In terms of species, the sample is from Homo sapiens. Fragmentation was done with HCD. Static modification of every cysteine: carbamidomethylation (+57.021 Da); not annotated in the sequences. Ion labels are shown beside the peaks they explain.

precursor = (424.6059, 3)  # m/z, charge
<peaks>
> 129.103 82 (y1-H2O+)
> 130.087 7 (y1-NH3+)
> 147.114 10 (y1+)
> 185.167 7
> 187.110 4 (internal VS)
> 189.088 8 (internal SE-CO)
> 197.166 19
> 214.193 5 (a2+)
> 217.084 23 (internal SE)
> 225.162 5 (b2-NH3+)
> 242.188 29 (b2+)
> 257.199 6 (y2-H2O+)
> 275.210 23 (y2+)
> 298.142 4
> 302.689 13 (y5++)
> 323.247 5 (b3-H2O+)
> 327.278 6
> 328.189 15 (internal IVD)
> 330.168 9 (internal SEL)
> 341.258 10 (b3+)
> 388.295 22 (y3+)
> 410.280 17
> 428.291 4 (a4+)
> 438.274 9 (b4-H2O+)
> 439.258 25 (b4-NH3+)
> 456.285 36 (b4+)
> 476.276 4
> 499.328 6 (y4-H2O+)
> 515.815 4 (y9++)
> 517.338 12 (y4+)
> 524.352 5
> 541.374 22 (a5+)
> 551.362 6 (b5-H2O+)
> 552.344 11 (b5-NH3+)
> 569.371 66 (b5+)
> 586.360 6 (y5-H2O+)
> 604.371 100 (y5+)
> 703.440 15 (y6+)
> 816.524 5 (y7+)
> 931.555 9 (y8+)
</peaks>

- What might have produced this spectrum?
  KIVDLVSELKK - 99%

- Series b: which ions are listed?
  b2, b3, b4 and b5.

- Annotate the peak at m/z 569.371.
  m/z 569.371, ion b5+, the first 5 residues (KIVDL), charge 1+.